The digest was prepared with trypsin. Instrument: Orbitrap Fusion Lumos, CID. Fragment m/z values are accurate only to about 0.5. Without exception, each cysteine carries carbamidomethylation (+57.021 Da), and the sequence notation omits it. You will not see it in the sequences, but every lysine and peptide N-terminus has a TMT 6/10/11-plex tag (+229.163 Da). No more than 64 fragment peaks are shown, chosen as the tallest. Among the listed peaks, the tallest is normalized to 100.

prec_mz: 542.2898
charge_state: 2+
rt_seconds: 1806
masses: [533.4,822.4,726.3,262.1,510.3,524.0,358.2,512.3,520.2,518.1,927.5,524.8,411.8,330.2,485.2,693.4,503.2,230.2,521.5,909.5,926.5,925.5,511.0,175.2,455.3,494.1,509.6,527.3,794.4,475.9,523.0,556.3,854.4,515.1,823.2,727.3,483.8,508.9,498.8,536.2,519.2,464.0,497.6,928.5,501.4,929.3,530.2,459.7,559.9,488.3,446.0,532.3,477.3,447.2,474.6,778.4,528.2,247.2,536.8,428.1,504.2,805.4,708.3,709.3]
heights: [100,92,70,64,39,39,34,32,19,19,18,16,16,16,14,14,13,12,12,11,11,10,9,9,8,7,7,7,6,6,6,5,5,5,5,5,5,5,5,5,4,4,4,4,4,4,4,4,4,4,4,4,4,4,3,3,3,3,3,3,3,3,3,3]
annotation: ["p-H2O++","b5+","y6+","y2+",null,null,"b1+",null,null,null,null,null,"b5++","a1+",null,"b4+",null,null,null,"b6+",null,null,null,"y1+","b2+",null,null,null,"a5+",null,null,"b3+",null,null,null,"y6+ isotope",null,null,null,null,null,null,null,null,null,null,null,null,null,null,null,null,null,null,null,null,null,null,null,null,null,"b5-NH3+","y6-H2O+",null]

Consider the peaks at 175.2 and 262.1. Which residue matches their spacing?
The gap equals 86.9 and corresponds to serine (S), which has a residue mass of 87.0.

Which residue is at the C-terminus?
Arginine, R.

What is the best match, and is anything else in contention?
QPTHESR
Match probability: 95%
Runners-up: none found

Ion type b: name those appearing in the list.
b1, b2, b3, b4, b5 and b6.

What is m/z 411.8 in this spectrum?
For m/z 411.8, the assignment is b5++: the first 5 residues (QPTHE), charge 2+.

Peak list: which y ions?
y1, y2 and y6.